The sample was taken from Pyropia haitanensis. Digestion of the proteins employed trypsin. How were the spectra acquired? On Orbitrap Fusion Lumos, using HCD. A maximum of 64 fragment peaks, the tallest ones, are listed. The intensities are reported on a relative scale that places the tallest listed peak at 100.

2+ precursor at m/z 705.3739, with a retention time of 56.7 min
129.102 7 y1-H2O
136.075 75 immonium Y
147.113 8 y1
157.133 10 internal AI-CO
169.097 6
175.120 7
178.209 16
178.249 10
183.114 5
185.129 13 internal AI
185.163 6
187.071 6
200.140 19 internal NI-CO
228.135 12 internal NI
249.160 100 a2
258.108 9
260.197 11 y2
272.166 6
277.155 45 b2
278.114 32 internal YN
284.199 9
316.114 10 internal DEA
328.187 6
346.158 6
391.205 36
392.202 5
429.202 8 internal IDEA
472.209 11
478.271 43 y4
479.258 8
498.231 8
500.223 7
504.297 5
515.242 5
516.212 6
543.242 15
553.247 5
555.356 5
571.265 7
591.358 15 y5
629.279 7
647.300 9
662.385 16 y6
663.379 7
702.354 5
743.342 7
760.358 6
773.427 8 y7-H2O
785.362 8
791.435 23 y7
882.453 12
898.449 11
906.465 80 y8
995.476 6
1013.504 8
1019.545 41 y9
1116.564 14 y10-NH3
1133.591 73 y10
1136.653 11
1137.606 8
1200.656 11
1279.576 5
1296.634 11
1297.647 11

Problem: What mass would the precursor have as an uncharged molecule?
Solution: The value is 1408.733 Da, the product of (m/z − 1.00728) and 2.

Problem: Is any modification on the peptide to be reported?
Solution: None to report.

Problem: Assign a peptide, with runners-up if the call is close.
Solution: LYNIDEAISMLK, probability 99%

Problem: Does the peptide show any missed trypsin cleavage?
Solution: Missed cleavages: none.

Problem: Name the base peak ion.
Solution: At m/z 249.160 the ion is a2, which denotes the first 2 residues (LY), charge 1+, minus CO.

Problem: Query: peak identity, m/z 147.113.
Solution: m/z 147.113 is labelled y1, which refers to the last residue (K), charge 1+.

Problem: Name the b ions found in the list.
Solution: b2.